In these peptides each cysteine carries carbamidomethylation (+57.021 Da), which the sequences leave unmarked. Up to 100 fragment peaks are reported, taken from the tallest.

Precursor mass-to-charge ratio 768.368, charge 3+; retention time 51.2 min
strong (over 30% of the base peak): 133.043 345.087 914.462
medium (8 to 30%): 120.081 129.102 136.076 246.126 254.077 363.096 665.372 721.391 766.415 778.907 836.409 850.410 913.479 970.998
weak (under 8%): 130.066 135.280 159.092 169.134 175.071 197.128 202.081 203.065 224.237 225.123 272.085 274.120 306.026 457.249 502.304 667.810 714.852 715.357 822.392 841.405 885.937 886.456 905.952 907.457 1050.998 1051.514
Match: DSCIGVDDRSWVFTYAQRK (secure)
Calculated monoisotopic mass: 2302.0801 Da
Matched intensity: 80%
Order not shown by the fragments: D1-S2, R9-V12, A16-K19
Ions assigned: immonium F 120.081; y(1)-H2O 129.102; immonium C(cam) 133.043; immonium Y 136.076; immonium W 159.092; a(2) 175.071; b(2) 203.065; internal CI-CO 246.126; internal CI 274.120; b(3)-H2O 345.087; b(3) 363.096; y(7)²⁺ 457.249; y(4) 502.304; y(5) 665.372; y(11)²⁺ 721.391; y(6) 766.415; y(12)²⁺ 778.907; y(13)²⁺ 836.409; y(14)²⁺ 885.937; y(15)-NH3²⁺ 905.952; y(7) 913.479; y(15)²⁺ 914.462; y(16)²⁺ 970.998; y(17)²⁺ 1050.998

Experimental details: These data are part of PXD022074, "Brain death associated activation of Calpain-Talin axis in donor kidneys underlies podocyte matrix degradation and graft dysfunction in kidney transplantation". Biological source: Homo sapiens. Experimental condition: run type: fraction series; material: kidney cortex biopsy, pooled; fraction: gel slice 20. Digest: trypsin. MS instrument: Q Exactive HF.